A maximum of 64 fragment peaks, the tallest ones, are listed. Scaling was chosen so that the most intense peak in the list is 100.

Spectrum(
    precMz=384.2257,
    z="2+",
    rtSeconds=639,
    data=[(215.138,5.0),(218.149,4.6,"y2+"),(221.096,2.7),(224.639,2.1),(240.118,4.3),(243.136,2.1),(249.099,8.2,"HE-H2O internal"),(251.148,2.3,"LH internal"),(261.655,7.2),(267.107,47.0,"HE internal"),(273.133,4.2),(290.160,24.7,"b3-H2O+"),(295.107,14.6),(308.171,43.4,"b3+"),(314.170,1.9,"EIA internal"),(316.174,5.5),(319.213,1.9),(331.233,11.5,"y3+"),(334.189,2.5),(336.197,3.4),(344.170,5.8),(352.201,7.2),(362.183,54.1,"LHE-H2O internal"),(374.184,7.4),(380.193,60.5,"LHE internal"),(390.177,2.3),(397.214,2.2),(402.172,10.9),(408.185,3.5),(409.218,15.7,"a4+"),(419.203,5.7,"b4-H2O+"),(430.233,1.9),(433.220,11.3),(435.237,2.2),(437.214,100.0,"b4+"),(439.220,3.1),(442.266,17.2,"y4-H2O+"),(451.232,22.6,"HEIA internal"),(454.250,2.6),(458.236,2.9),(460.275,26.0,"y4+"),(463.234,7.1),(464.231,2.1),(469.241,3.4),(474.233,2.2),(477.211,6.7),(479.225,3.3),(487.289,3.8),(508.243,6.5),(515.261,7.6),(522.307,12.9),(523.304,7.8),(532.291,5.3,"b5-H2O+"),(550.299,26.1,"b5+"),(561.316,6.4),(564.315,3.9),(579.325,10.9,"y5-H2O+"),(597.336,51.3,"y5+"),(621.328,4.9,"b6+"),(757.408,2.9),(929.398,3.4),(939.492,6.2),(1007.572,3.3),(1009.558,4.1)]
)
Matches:
1) GLHEIAK - 99%
Modified residues: none
Formula: C34H58N10O10
Calculated mass: 766.4337 Da
Mass error: +4.0 ppm
Matched intensity: 72%
Backbone bonds with an ion: 5 of 6
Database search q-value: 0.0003
Protein: L-proline dehydrogenase (SAMN05444388_11539, A0A1M6TKJ6)
Protein positions: 225-231
Species: Flavobacterium johnsoniae
Stretches of unproven order: G1-L2

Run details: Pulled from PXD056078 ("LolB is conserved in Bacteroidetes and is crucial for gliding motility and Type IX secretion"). The sample comes from Flavobacterium johnsoniae. The sample was digested using trypsin. Instrument = timsTOF Pro.